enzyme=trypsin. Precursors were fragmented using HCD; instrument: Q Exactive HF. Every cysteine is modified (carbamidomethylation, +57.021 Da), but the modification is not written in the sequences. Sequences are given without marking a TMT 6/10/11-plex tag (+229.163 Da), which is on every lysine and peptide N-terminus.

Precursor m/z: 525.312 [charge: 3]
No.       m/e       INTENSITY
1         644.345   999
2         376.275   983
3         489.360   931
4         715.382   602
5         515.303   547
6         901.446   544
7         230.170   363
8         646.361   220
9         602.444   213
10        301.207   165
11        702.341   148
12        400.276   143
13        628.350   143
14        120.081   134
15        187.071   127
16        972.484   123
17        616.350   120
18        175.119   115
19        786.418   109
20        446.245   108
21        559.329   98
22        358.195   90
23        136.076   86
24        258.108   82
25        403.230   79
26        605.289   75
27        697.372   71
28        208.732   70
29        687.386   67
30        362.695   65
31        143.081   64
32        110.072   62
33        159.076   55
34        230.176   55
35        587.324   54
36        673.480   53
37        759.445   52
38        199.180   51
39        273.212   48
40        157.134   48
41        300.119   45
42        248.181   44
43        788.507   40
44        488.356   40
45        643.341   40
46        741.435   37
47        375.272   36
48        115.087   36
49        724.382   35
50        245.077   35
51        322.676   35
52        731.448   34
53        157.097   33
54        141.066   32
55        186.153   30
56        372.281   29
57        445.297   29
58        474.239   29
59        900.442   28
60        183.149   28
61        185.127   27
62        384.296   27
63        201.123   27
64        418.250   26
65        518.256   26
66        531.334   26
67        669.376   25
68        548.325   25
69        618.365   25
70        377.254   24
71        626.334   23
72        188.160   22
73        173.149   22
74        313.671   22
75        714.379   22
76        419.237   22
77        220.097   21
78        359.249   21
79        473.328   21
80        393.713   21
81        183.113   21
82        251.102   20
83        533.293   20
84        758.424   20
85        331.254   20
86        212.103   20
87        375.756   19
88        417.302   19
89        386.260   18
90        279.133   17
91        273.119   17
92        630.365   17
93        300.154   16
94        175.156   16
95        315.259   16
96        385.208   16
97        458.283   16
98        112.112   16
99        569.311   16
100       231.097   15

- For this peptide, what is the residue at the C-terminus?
  K, lysine.

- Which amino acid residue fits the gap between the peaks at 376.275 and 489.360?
  Gap 113.085: leucine or isoleucine (L/I), residue mass 113.084.

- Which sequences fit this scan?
  AVDEAADALLK (99%)

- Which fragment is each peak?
  115.09 internal AA-CO; 143.08 internal AA; 157.13 internal AL-CO; 159.08 internal AD-CO; 185.13 internal AL; 187.07 internal AD; 230.17 cleaved tag; 245.08 internal DE; 258.11 internal AAD; 273.21 a1; 300.15 internal DAL; 301.21 b1; 359.25 y1-NH3; 372.28 a2; 376.28 y1; 400.28 b2; 489.36 y2; 515.30 b3; 602.44 y3; 616.35 a4; 626.33 b4-H2O; 644.35 b4; 673.48 y4; 687.39 a5; 697.37 b5-H2O; 715.38 b5; 758.42 a6; 786.42 b6; 788.51 y5; 901.45 b7; 972.48 b8

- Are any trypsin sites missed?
  None present.

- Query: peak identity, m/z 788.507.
  m/z 788.507 is y5: the last 5 residues (DALLK), charge 1+.

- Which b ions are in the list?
  b1, b2, b3, b4, b5, b6, b7 and b8.

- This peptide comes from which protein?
  MICOS complex subunit MIC60 (IMMT, Q16891), residues 287 to 297.